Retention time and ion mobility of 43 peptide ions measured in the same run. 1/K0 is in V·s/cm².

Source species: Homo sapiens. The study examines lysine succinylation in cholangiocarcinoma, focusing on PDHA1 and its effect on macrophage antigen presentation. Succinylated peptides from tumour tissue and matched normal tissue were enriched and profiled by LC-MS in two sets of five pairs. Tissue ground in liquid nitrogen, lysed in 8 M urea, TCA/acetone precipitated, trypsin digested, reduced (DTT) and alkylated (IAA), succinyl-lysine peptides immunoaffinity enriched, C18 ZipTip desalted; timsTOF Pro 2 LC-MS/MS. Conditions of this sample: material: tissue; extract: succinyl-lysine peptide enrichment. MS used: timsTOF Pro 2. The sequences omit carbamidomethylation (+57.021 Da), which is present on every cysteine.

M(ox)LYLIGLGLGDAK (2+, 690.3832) RT 53.5 min; 1/K0 = 1.006
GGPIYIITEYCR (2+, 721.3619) RT 45.3 min; 1/K0 = 1.009
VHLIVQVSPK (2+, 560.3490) RT 25.4 min; 1/K0 = 0.946
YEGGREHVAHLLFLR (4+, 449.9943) RT 29.5 min; 1/K0 = 0.823
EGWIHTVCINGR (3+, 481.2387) RT 30.5 min; 1/K0 = 0.818
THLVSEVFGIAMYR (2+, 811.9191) RT 48.4 min; 1/K0 = 1.077
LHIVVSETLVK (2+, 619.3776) RT 32.9 min; 1/K0 = 0.942
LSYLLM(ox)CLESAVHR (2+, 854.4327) RT 51.8 min; 1/K0 = 1.144
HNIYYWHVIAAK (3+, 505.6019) RT 29.5 min; 1/K0 = 0.803
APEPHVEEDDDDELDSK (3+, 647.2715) RT 15.4 min; 1/K0 = 0.865
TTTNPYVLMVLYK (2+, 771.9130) RT 53.1 min; 1/K0 = 1.048
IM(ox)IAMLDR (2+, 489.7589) RT 36.5 min; 1/K0 = 0.826
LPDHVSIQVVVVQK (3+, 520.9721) RT 36.6 min; 1/K0 = 0.817
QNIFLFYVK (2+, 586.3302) RT 53.0 min; 1/K0 = 0.915
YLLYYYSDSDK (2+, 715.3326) RT 37.9 min; 1/K0 = 1.037
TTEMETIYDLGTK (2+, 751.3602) RT 39.2 min; 1/K0 = 1.025
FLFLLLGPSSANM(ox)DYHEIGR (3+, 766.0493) RT 56.4 min; 1/K0 = 0.950
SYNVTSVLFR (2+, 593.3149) RT 45.2 min; 1/K0 = 0.921
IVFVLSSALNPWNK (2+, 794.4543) RT 57.3 min; 1/K0 = 1.058
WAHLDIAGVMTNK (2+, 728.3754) RT 40.5 min; 1/K0 = 1.005
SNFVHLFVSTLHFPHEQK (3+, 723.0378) RT 47.2 min; 1/K0 = 0.944
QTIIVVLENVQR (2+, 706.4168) RT 47.7 min; 1/K0 = 1.000
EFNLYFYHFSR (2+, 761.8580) RT 47.6 min; 1/K0 = 1.061
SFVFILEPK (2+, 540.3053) RT 51.7 min; 1/K0 = 0.900
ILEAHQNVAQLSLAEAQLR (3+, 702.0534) RT 39.8 min; 1/K0 = 0.928
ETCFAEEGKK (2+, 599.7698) RT 7.5 min; 1/K0 = 0.908
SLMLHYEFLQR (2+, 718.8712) RT 41.3 min; 1/K0 = 1.026
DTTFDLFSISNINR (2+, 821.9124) RT 56.5 min; 1/K0 = 1.062
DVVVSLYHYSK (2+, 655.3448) RT 31.1 min; 1/K0 = 1.001
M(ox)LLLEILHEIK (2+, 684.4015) RT 54.0 min; 1/K0 = 1.031
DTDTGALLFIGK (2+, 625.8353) RT 49.0 min; 1/K0 = 0.916
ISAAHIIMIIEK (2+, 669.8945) RT 44.0 min; 1/K0 = 1.011
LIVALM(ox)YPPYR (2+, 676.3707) RT 47.2 min; 1/K0 = 0.965
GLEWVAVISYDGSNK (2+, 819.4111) RT 52.2 min; 1/K0 = 1.053
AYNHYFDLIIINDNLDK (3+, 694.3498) RT 52.3 min; 1/K0 = 0.903
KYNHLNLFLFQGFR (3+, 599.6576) RT 48.6 min; 1/K0 = 0.857
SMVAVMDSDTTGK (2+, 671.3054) RT 24.4 min; 1/K0 = 0.964
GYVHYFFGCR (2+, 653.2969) RT 32.1 min; 1/K0 = 0.968
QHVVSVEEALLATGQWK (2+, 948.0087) RT 47.5 min; 1/K0 = 1.150
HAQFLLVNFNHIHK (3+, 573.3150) RT 32.0 min; 1/K0 = 0.887
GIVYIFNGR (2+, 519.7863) RT 39.7 min; 1/K0 = 0.867
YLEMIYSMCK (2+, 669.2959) RT 43.1 min; 1/K0 = 0.961
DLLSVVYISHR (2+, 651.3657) RT 45.9 min; 1/K0 = 0.997